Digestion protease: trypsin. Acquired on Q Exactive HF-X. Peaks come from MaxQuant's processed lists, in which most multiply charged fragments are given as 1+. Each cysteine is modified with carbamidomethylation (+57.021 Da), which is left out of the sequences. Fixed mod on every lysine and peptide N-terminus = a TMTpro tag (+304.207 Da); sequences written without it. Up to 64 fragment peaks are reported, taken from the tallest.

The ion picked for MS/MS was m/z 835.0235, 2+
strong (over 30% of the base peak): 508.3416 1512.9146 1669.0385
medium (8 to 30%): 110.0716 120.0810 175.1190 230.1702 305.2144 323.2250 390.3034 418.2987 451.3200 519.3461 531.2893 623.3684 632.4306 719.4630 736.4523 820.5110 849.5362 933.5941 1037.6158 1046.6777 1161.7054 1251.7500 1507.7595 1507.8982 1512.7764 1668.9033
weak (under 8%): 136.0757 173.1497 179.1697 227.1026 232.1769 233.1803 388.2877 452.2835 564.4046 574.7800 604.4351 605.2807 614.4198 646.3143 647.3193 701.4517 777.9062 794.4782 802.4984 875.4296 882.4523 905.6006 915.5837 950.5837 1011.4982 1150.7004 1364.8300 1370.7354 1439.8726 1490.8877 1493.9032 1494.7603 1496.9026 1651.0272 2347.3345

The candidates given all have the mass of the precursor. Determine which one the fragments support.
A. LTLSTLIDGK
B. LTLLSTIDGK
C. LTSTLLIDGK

Option: A; peptide: LTLSTLIDGK.

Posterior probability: 99%
Annotated peaks: y1 = 451.3200, y2 = 508.3416, y3 = 623.3684, y4 = 736.4523, y5 = 849.5362, y6 = 950.5837, y7 = 1037.6158, y8 = 1150.7004, y9 = 1251.7500, b1 = 418.2987, b2 = 519.3461, b3 = 632.4306, b4 = 719.4630, b5 = 820.5110, b6 = 933.5941, b7 = 1046.6777, b8 = 1161.7054, b3-H2O = 614.4198, b4-H2O = 701.4517, b5-H2O = 802.4984, b6-H2O = 915.5837, a1 = 390.3034, a3 = 604.4351, a6 = 905.6006, precursor = 1669.0385, tag ion = 305.2144